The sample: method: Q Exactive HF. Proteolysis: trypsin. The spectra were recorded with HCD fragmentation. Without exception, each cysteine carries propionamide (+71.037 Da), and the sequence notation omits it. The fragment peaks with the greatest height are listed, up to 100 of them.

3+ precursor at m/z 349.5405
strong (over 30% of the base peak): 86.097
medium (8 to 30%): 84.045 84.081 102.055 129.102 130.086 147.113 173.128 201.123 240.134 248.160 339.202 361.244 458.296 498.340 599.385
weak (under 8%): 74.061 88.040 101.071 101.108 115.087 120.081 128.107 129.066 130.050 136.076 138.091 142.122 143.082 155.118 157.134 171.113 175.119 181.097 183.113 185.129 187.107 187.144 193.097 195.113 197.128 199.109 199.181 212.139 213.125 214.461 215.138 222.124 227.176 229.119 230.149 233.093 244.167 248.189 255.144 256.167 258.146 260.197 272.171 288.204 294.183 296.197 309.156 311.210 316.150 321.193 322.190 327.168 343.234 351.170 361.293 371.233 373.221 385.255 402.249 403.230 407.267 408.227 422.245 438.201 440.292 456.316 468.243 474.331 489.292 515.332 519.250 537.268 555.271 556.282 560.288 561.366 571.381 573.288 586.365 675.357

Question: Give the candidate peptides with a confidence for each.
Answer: EKVESLLTK, probability 99%

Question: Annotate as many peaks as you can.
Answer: 74.061 -> y1(2+) | 84.045 -> imm. E-H2O | 84.081 -> imm. K-NH3 | 86.097 -> imm. L/I | 101.108 -> imm. K | 102.055 -> a1 | 129.102 -> y1-H2O | 130.086 -> y1-NH3 | 147.113 -> y1 | 173.128 -> SL-CO internal | 183.113 -> SL-H2O internal | 187.144 -> LT-CO internal | 197.128 -> LT-H2O internal | 199.181 -> LL-CO internal | 201.123 -> SL internal | 215.138 -> LT internal | 227.176 -> LL internal | 229.119 -> VE internal | 230.149 -> a2 | 240.134 -> b2-H2O | 248.160 -> y2 | 258.146 -> b2 | 316.150 -> VES internal | 339.202 -> b3-H2O | 343.234 -> y3-H2O | 361.244 -> y3 | 456.316 -> y4-H2O | 468.243 -> b4-H2O | 474.331 -> y4 | 555.271 -> b5-H2O | 561.366 -> y5 | 573.288 -> b5

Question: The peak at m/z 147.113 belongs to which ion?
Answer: Ion y1 is the peak at m/z 147.113: the last residue (K), charge 1+.

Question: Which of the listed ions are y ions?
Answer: y1, y2, y3, y4 and y5.

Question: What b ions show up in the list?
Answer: b2 and b5.